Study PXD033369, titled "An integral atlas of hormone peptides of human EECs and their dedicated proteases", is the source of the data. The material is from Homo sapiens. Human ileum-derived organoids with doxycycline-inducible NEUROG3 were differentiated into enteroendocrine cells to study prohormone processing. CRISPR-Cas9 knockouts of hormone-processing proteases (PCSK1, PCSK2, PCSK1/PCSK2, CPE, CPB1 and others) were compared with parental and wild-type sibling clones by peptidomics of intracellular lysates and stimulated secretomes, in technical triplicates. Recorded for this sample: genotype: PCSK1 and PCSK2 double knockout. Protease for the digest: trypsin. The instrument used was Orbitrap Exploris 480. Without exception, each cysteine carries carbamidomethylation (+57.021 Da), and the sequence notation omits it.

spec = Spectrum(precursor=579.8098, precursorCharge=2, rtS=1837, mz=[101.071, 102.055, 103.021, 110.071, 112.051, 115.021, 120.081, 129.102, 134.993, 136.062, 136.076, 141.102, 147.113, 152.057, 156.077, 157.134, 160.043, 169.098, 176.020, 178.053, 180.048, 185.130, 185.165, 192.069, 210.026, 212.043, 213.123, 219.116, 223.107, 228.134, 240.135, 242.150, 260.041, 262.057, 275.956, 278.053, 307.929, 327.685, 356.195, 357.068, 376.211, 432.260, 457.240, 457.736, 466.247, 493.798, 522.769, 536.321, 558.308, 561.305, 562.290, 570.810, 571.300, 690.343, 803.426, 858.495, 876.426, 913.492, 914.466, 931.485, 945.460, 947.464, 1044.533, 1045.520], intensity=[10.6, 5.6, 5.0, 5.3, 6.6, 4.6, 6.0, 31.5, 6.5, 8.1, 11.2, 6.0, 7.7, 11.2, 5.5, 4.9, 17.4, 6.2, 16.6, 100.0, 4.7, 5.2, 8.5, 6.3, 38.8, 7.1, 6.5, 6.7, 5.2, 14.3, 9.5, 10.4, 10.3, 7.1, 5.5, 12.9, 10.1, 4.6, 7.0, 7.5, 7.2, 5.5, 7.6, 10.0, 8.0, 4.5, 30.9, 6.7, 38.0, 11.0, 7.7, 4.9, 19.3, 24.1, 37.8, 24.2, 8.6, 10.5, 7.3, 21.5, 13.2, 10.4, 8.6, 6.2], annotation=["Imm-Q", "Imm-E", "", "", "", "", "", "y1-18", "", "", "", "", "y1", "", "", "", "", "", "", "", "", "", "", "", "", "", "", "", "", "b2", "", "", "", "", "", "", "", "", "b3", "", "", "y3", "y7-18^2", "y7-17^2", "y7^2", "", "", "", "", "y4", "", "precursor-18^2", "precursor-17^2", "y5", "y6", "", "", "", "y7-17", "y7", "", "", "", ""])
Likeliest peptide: (carb)-ALQLEEERK
How sure: 0.70
Other possibilities: nothing close
Precursor neutral mass: 1157.605 Da